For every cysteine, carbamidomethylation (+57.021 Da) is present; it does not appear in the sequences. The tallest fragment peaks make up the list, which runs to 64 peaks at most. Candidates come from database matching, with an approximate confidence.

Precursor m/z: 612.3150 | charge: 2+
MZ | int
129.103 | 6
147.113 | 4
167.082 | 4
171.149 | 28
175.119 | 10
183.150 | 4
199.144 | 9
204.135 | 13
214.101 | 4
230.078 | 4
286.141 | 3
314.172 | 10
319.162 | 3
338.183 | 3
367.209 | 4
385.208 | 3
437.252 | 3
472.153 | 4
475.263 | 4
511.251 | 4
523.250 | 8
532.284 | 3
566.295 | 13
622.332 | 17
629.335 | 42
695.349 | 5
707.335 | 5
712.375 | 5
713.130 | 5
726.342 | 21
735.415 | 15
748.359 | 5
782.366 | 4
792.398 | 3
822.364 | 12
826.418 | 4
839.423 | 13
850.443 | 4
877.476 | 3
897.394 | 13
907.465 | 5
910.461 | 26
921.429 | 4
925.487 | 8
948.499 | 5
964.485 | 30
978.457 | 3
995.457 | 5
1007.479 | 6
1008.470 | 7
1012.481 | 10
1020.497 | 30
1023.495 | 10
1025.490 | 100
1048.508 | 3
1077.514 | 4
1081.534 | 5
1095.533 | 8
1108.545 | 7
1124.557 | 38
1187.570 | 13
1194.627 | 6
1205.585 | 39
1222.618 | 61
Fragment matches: none made
Best hit: no reliable match

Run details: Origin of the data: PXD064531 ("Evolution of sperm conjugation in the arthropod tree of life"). The sample: organism: Cuerna striata; material: spermatostyles (pooled from several males); extract: SDS-PAGE gel slice, in-gel tryptic digest; fraction: gel slice 2. The protease used was trypsin. The mass spectrometer used for acquisition was Orbitrap Fusion Lumos.